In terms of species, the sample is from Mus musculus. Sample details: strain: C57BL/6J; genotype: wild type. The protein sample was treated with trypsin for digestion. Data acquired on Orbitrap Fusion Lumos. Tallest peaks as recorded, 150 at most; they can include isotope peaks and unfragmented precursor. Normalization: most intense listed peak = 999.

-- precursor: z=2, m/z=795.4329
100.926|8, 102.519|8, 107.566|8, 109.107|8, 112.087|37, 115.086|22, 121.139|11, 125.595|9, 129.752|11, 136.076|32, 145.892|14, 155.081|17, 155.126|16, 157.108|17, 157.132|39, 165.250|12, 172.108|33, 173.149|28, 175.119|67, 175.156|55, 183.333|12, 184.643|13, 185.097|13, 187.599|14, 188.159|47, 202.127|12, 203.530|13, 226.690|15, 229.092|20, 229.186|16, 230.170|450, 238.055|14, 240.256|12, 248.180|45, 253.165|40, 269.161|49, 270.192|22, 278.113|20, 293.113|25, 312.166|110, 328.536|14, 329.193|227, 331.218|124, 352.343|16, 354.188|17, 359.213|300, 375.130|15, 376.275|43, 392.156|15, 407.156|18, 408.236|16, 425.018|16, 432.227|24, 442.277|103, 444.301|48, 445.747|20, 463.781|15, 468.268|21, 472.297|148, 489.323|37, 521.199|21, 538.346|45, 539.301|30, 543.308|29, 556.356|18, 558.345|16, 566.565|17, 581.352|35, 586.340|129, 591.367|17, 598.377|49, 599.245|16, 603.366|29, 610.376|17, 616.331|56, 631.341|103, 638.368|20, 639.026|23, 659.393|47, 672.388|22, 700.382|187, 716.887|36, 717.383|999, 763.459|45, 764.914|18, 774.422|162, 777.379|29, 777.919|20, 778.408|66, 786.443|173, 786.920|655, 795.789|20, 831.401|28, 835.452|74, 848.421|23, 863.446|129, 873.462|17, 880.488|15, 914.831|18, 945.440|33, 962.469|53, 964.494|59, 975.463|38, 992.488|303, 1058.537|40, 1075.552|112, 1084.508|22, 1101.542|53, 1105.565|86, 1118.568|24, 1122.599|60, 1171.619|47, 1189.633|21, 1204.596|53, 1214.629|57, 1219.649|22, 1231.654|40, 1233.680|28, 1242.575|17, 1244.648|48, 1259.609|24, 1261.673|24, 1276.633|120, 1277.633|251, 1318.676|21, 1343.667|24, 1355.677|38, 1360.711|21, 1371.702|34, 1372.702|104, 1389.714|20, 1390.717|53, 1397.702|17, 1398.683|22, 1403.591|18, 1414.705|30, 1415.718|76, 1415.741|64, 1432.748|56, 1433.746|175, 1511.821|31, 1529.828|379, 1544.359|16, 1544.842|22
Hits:
1. (tmt)-ELNNYEIRPGR - 99%
Formula: C66[13C]4H113N20[15N]O21
Theoretical neutral mass: 1588.8524 Da
Error: -0.8 ppm
Matched intensity: 45%
Backbone bonds with an ion: 9 of 10
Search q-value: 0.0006
Protein: RNA-binding protein 47 (Rbm47, Q91WT8)
Location: 130-140
Taxon: Mus musculus
Measured neutral mass: 1588.851 Da
Residues whose order the peaks leave open: P9-G10
Peak identities:
* 786.920 = prec-NH3 2+
* 230.170 = tag ion
* 992.488 = b6
* 359.213 = b1
* 329.193 = y3
* 700.382 = b4
* 472.297 = b2
* 863.446 = b5
* 586.340 = b3
* 331.218 = a1
* 312.166 = y3-NH3
* 631.341 = b8 2+
* 1105.565 = b7
* 835.452 = a5
* 175.119 = y1
* 1415.741 = b10
* 964.494 = a6
* 1214.629 = y10-NH3
* 616.331 = y10 2+
* 1101.542 = y9-NH3
* 598.377 = y5
* 444.301 = a2
* 1244.648 = b8-NH3
* 1231.654 = y10
* 975.463 = b6-NH3
* 112.087 = immonium R-NH3
* 581.352 = y5-NH3
* 136.076 = immonium Y
* 1233.680 = a8
* 293.113 = int. YE
* 1261.673 = b8
* 1118.568 = y9
* 672.388 = a4
* 270.192 = int. IR
* 521.199 = int. NNYE
* 468.268 = y4-NH3
* 278.113 = int. NY
* 229.092 = int. NN
* 445.747 = y7 2+
* 407.156 = int. NYE
* 155.081 = int. PG
* 873.462 = y7-NH3
* 157.108 = y1-H2O
* 558.345 = a3
* 392.156 = int. NNY